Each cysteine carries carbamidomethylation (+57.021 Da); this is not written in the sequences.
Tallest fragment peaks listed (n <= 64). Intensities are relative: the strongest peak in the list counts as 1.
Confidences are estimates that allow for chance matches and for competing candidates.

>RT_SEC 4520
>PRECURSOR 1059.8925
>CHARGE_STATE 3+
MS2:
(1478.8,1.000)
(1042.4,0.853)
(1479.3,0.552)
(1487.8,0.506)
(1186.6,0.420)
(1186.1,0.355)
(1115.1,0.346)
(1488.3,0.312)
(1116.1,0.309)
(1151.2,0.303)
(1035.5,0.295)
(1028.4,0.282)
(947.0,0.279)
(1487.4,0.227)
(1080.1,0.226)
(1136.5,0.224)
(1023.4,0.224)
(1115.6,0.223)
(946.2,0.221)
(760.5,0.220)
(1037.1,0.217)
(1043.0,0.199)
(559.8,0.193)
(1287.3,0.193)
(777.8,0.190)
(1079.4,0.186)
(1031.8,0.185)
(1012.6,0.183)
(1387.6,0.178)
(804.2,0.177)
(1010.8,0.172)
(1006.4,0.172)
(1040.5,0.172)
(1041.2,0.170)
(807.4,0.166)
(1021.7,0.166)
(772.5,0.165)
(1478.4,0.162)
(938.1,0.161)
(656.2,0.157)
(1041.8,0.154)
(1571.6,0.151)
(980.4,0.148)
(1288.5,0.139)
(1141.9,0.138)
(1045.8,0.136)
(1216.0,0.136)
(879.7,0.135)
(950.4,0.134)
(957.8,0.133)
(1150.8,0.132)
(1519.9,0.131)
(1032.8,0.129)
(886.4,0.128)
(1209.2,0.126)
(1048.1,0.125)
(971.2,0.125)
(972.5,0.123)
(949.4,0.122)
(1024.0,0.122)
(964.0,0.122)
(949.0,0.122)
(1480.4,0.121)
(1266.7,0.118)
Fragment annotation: 807.4 (y8), 949.4 (y10), 1571.6 (y16), 1136.5 (b12), 1519.9 (b16), 760.5 (b16(2+)), 804.2 (b17(2+)), 1080.1 (b22(2+)), 1115.1 (b23(2+)), 1150.8 (b24(2+)), 1186.6 (b25(2+)), 1287.3 (b27(2+)), 1387.6 (b29(2+)), 1487.8 (b31(2+)), 1478.4 (b31-H2O(2+)), 1023.4 (b11 or b21(2+))
Hits:
#1 ALGLPNAIDGTLVGNLSPELVLAAADSAETVDA | possible
Precursor neutral mass: 3176.656 Da

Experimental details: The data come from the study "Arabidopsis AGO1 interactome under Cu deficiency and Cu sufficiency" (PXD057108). Sample origin: Arabidopsis thaliana. Conditions of this sample: strain: Col-0; material: seedlings; time: 12 days growth; extract: Strep-Tactin affinity purification of TST-AGO1 complexes. The digestion used trypsin. Instrument used: Orbitrap Fusion. Fragmentation used: CID. MS2 resolution: low (0.5 m/z tolerance).